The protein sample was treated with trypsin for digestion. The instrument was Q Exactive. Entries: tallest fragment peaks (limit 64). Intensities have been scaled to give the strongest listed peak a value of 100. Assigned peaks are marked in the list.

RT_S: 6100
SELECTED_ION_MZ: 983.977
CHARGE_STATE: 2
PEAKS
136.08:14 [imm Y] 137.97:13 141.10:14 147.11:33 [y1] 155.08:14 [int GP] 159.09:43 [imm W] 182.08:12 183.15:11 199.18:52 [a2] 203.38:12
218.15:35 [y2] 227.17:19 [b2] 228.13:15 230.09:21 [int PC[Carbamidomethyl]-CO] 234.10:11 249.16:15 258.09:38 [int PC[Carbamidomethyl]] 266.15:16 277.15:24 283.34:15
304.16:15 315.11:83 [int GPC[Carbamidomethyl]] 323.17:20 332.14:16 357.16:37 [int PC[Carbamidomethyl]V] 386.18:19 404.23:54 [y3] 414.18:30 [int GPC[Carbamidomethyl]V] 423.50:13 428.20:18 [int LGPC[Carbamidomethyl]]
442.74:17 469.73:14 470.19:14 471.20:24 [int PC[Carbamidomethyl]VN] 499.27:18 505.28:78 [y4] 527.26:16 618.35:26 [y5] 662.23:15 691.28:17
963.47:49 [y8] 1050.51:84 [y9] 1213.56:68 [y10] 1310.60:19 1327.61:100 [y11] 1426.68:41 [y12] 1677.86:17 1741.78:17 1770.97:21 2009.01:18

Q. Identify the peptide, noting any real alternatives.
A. LLGPC[Carbamidomethyl]VNYSGC[Carbamidomethyl]QITWAK (99%)

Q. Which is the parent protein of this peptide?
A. Signal transducer and activator of transcription (stat3, A0A8C4NU05), residues 533 to 549.

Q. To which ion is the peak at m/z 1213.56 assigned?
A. The ion y10 gives the peak at m/z 1213.56; it corresponds to the last 10 residues (YSGCQITWAK), charge 1+.

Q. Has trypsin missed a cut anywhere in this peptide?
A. None present.

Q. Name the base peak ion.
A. It is y11 at m/z 1327.61: the last 11 residues (NYSGCQITWAK), charge 1+.